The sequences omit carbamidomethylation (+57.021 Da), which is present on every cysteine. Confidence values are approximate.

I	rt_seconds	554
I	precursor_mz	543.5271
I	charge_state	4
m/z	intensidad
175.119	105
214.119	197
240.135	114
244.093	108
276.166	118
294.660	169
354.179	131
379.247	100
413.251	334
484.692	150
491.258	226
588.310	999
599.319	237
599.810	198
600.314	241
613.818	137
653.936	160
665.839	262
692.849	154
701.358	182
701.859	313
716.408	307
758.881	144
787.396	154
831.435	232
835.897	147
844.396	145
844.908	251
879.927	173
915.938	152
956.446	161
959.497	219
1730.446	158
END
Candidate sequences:
1) KAAAAAN(deam)GNADQKQDKPTNTR: fair
2) KAAAAANGN(deam)ADQKQDKPTNTR: speculative
Species: Gibberella zeae; Precursor neutral mass: 2170.079 Da
Annotated peaks for the first candidate:
y1 175.119
int(AAA) 214.119
int(DQ) 244.093
y2 276.166
y5^2 294.660
b5 413.251
y4 491.258
y5 588.310
b7 599.319
y10-17^2 599.810
y10-17^2 M+1 600.314
y11^2 665.839
y12-17^2 692.849
y12^2 701.358
y6 716.408
y7 831.435
y15-17^2 835.897
y15^2 844.396
y16^2 879.927
b11 956.446
y8 959.497

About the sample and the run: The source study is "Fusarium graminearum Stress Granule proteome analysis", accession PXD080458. Material from Fusarium graminearum was analysed. Experimental condition: extract: stress granule-enriched fraction. Protein cleavage by trypsin. MS instrument: Q Exactive.